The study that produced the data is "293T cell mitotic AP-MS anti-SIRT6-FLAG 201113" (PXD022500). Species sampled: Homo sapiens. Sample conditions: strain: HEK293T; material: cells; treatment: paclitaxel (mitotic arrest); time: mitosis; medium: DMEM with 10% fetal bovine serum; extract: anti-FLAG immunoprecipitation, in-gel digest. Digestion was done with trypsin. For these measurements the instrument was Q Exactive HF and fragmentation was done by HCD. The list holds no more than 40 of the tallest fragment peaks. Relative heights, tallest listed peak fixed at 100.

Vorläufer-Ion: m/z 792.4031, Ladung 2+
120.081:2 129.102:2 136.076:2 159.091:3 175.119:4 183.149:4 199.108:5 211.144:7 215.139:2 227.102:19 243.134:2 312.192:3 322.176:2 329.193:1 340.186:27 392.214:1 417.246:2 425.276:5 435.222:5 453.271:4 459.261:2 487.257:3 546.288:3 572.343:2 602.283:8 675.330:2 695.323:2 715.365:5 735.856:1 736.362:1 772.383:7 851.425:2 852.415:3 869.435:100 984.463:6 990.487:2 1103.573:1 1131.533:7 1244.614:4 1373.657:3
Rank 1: LPEIFDPPEELER
Certainty: 99%
Modified residues: none
Molecular formula: C72H110N16O24
Monoisotopic mass: 1582.7879 Da
Error: +2.4 ppm
Bond coverage: 11 of 12
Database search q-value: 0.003
Organism: Homo sapiens
Annotated peaks:
y1 175.119
y3 417.246
y4 546.288
y5 675.330
y6 772.383
y7 869.435
y7²⁺ 435.222
y8 984.463
y9 1131.533
y10 1244.614
y11 1373.657
y12²⁺ 735.856
b2 211.144
b3 340.186
b4 453.271
b6 715.365
y7-H2O 851.425
y7-NH3 852.415
b3-H2O 322.176
a2 183.149
a3 312.192
a4 425.276
internal PE-CO 199.108
internal EI-CO 215.139
internal PE 227.102
internal EI 243.134
internal PEIF 487.257
internal PEIFD 602.283
internal PPEELE 695.323
immonium F 120.081
y12²⁺ iso1 736.362